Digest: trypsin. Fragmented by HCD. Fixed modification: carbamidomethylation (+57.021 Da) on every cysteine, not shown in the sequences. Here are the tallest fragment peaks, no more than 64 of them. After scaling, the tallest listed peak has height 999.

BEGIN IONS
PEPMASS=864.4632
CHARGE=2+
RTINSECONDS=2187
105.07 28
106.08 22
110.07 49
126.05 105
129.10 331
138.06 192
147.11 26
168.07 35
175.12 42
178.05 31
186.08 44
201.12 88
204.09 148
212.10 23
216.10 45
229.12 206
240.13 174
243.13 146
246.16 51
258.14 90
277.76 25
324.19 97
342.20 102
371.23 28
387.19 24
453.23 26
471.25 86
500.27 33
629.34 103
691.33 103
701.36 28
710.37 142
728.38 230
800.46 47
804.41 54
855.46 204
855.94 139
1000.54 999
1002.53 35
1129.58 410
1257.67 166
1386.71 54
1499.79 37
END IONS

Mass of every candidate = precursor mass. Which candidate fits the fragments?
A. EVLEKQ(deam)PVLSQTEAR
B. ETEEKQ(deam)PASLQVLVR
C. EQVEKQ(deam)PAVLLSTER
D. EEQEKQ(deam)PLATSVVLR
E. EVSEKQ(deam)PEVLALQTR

EVLEKQ(deam)PVLSQTEAR (A). The matched b and y ions number 14 for A, 1 for B, 1 for C, 1 for D and 3 for E.

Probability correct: 99%
Peak annotations: y9 = 1000.54, y10 = 1129.58, b6 = 728.38, b2 = 229.12, prec-H2O++ = 855.46, int EK-H2O = 240.13, y11 = 1257.67, int LE = 243.13, b6-H2O = 710.37, prec-NH3++ = 855.94, y11++ = 629.34, y6 = 691.33, b3 = 342.20, b3-H2O = 324.19, int EK = 258.14, a2 = 201.12, b4 = 471.25, y12 = 1386.71, y7 = 804.41, y2 = 246.16, int SQ = 216.10, y1 = 175.12, y13 = 1499.79, int LEKQ(deam) = 500.27, int LEK = 371.23, b4-H2O = 453.23, int EKQ(deam) = 387.19